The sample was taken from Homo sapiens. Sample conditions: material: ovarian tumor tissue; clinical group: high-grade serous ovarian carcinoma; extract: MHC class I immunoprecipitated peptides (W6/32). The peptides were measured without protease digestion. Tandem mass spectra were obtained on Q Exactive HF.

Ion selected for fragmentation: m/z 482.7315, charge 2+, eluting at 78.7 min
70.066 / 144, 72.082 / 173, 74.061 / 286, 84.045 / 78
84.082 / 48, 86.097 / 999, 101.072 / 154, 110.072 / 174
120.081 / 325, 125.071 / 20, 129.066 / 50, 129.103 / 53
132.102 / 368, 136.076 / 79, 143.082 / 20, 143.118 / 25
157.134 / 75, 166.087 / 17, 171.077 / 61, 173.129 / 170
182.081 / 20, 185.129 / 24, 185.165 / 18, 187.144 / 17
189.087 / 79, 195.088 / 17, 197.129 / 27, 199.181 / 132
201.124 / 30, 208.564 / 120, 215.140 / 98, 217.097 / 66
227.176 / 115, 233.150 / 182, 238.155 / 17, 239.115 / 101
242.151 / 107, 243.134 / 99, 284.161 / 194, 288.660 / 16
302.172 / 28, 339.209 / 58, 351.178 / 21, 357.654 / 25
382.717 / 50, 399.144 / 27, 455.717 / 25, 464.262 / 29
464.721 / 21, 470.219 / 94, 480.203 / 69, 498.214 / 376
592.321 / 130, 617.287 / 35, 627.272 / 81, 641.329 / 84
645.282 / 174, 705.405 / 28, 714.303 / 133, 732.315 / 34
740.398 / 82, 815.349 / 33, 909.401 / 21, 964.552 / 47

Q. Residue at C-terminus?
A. That is leucine or isoleucine (L/I).

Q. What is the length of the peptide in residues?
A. Length: 9 residues.

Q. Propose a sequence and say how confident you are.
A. HTCGVFSTL
Confidence in the match: 99%

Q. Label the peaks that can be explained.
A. [(72.082, "immonium V"), (74.061, "immonium T"), (86.097, "immonium L/I"), (110.072, "immonium H"), (120.081, "immonium F"), (132.102, "y1"), (171.077, "int. ST-H2O"), (189.087, "int. ST"), (215.140, "y2-H2O"), (233.150, "y2"), (239.115, "b2"), (302.172, "y3-H2O"), (357.654, "b7-H2O(2+)"), (399.144, "b4"), (470.219, "a5"), (480.203, "b5-H2O"), (498.214, "b5"), (617.287, "a6"), (627.272, "b6-H2O"), (645.282, "b6"), (714.303, "b7-H2O"), (732.315, "b7"), (815.349, "b8-H2O")]